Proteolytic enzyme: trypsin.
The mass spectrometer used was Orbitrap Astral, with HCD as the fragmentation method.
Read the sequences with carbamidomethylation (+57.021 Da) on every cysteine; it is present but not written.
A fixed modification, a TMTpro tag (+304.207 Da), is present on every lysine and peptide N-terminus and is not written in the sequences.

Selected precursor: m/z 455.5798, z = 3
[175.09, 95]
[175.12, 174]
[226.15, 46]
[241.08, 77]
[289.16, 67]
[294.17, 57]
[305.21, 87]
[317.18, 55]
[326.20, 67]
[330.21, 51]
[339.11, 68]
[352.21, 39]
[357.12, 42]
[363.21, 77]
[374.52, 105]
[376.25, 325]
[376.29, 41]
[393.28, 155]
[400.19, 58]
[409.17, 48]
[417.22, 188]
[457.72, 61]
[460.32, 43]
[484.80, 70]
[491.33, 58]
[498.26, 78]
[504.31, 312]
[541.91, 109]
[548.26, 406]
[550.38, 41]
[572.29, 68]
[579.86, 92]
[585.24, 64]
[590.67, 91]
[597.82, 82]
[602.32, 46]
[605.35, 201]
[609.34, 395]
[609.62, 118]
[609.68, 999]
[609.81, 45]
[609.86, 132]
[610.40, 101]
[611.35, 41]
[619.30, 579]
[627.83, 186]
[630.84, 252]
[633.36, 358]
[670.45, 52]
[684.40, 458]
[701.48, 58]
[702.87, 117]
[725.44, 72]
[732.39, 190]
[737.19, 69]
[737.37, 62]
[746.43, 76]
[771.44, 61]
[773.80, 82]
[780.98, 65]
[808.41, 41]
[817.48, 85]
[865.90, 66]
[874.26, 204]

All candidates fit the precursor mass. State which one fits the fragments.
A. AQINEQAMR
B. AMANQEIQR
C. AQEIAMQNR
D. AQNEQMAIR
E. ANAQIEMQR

AQEIAMQNR, choice C.

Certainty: near certain
Fragment annotation: 175.12 [y1], 289.16 [y2], 305.21 [tag ion], 376.25 [b1], 400.19 [y3-17], 417.22 [y3], 504.31 [b2], 548.26 [y4], 605.35 [a3], 619.30 [y5], 633.36 [b3], 732.39 [y6], 746.43 [b4], 817.48 [b5]